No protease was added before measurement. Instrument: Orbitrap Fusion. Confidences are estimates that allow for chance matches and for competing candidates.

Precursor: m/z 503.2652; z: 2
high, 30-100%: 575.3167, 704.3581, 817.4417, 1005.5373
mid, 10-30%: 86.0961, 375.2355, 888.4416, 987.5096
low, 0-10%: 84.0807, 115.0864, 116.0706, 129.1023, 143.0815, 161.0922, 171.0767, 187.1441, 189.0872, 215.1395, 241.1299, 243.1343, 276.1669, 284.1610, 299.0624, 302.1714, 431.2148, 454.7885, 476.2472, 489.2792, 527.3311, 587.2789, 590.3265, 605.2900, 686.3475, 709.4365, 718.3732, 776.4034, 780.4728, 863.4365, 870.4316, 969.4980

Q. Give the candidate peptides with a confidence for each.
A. {"STLEAETRV": 0.99}

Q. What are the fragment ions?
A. 86.0961: L/I immonium, 161.0922: a2+, 171.0767: b2-H2O+, 187.1441: internal TL-CO, 189.0872: b2+, 215.1395: internal TL, 243.1343: internal LE, 284.1610: b3-H2O+, 302.1714: b3+, 375.2355: y3+, 431.2148: b4+, 575.3167: y5+, 686.3475: y6-H2O+, 704.3581: y6+, 817.4417: y7+, 870.4316: b8-H2O+, 888.4416: b8+

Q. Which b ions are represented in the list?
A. b2, b3, b4 and b8.

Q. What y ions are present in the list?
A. y3, y5, y6 and y7.

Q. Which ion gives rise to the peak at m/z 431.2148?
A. The peak at m/z 431.2148 is assigned to b4+, which represents the first 4 residues (STLE), charge 1+.

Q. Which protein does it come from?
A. Desmoplakin (DSP, P15924), residues 1841 to 1849.